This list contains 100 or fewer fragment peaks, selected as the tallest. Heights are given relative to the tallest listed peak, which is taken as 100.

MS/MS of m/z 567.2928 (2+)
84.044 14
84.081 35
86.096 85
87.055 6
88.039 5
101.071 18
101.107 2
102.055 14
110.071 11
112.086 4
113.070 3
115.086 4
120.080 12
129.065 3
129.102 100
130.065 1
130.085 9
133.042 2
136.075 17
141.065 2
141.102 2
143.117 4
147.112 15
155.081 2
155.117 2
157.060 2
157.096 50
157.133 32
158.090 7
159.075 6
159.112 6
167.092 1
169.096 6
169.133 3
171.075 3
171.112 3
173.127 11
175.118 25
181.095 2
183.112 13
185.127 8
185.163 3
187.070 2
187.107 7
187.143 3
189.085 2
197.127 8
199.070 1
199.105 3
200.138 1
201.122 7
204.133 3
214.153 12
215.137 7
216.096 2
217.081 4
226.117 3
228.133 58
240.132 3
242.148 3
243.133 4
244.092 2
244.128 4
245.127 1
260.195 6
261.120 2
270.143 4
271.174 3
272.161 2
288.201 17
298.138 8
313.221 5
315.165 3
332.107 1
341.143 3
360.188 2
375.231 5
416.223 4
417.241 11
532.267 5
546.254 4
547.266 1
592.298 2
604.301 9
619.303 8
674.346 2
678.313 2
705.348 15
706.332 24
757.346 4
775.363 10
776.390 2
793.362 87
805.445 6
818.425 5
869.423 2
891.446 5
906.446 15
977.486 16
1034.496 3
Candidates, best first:
- GVAISSSDEIR [99%]
Monoisotopic mass: 1132.5724 Da
Precursor mass error: -1.2 ppm
Matched intensity: 64%
Bond coverage: 9 of 10
Protein match: Ubiquitin carboxyl-terminal hydrolase (PTTT1_LOCUS23676, A0A8J9S9I4)
Protein positions: 135-145
Protein's organism: Phaeodactylum tricornutum
Precursor neutral mass: 1132.571 Da
Order not shown by the fragments: G1-V2
Assignments: E-H2O immonium at 84.04, L/I immonium at 86.10, D immonium at 88.04, E immonium at 102.06, R-NH3 immonium at 112.09, a2 at 129.10, internal-VA-CO at 143.12, b2 at 157.10, internal-AI-CO at 157.13, y1-NH3 at 158.09, internal-VA at 171.11, internal-IS-CO at 173.13, y1 at 175.12, internal-IS-H2O at 183.11, internal-AI at 185.13, a3 at 200.14, internal-IS at 201.12, internal-EI-CO at 215.14, b3 at 228.13, internal-EI at 243.13, y2-NH3 at 271.17, internal-AIS at 272.16, y2 at 288.20, internal-SDE at 332.11, y3 at 417.24, y4 at 532.27, y5 at 619.30, y6 at 706.33, y7 at 793.36, y8 at 906.45, y9 at 977.49

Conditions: Species sampled: Phaeodactylum tricornutum. Sample details: material: cells. Enzyme used for proteolysis: trypsin. Instrument | Q Exactive Plus.